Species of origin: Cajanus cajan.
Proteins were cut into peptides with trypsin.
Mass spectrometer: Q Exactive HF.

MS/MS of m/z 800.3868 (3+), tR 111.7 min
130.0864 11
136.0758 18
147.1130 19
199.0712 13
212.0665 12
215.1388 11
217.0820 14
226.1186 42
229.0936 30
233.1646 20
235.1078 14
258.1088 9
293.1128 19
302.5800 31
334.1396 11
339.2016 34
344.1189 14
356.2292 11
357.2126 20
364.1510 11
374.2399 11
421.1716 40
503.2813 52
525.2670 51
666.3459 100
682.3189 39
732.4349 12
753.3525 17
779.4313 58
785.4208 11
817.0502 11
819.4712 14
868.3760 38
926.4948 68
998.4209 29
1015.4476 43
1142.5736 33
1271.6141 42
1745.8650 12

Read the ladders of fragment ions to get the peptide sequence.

The precursor is at m/z 800.3868, its charge is 3+, and its neutral mass is 2398.139 Da.

Here is the y series, read from the C-terminus and starting from water plus a proton (19.018):
y1 147.1130: +128.0952 = K
y3 374.2399: +227.1269 = tentatively A + R, or L/I + N, or Q + V, order unknown
y4 503.2813: +129.0414 = E
y5 666.3459: +163.0646 = Y
y6 779.4313: +113.0854 = L/I
y7 926.4948: +147.0635 = F
y9 1142.5736: +216.0788 = tentatively D + T, or E + S, order unknown
y10 1271.6141: +129.0405 = E
Mass difference, last y ion to MH+: 1127.53 = a stretch that the mass alone does not identify

In the b series, reading runs from the N-terminus and begins at a proton (1.007):
b2 229.0936: +228.0863 = tentatively M + P, or N + N, order unknown
b3 344.1189: +115.0253 = D
b 682.3189: +338.2000 = a stretch that the mass alone does not identify
b 753.3525: +71.0336 = A
b 868.3760: +115.0235 = D
b 1015.4476: +147.0716 = F

From b 1015.4476, y 1271.6141 and the neutral mass: 113.09 = L/I

Reading, N- to C-terminus: [228.0863 Da]D[338.2000 Da]ADFLE[216.0788 Da]FLYE[227.1269 Da]K (unresolved stretches are given as masses). Leu and Ile weigh the same, so both are written L.

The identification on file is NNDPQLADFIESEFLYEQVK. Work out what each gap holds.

228.0863 = NN (calculated 228.086)
338.2000 = PQL (calculated 338.195)
216.0788 = SE (calculated 216.075)
227.1269 = QV (calculated 227.127)
Whole peptide: calculated 2398.133 Da, measured 2398.139.

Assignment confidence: confident
Ion assignments: [(130.09, "y1-NH3+"), (136.08, "Imm-Y"), (147.11, "y1+"), (199.07, "int(ES-H2O)"), (212.07, "b2-NH3+"), (217.08, "int(ES)"), (226.12, "int(PQ)"), (229.09, "b2+"), (258.11, "int(EQ)"), (293.11, "int(YE)"), (334.14, "int(ADF)"), (339.20, "int(PQL)"), (344.12, "b3+"), (356.23, "y3-H2O+"), (357.21, "y3-NH3+"), (364.15, "int(SEF)"), (374.24, "y3+"), (421.17, "int(YEQ)"), (503.28, "y4+"), (525.27, "int(PQLAD)"), (666.35, "y5+"), (682.32, "b6+"), (753.35, "b7+"), (779.43, "y6+"), (868.38, "b8+"), (926.49, "y7+"), (998.42, "b9-NH3+"), (1015.45, "b9+"), (1142.57, "y9+"), (1271.61, "y10+")]